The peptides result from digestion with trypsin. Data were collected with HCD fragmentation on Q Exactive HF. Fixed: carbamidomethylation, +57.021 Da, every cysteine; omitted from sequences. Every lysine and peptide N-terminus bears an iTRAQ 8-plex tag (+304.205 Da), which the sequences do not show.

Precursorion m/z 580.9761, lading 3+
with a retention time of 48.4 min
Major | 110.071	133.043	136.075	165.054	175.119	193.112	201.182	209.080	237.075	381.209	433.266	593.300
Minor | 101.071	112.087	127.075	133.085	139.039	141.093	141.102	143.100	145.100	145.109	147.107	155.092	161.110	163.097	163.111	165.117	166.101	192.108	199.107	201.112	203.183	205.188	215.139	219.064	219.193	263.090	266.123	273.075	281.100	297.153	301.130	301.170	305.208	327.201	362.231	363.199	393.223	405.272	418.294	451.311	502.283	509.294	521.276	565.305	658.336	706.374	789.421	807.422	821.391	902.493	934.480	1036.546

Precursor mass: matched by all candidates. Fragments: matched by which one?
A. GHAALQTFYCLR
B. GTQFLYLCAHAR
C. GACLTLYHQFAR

GACLTLYHQFAR, choice C. The counts of b and y ions that match are 2 for A, 3 for B and 11 for C.

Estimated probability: 0.99
Labelled peaks: 101.07 (Q immonium) | 110.07 (H immonium) | 112.09 (R-NH3 immonium) | 133.04 (C(cam) immonium) | 136.08 (Y immonium) | 175.12 (y1) | 305.21 (cleaved tag) | 362.23 (b1) | 393.22 (y3) | 405.27 (a2) | 433.27 (b2) | 521.28 (y4) | 565.31 (a3) | 593.30 (b3) | 658.34 (y5) | 706.37 (b4) | 789.42 (b5-H2O) | 807.42 (b5) | 821.39 (y6) | 902.49 (b6-H2O) | 934.48 (y7)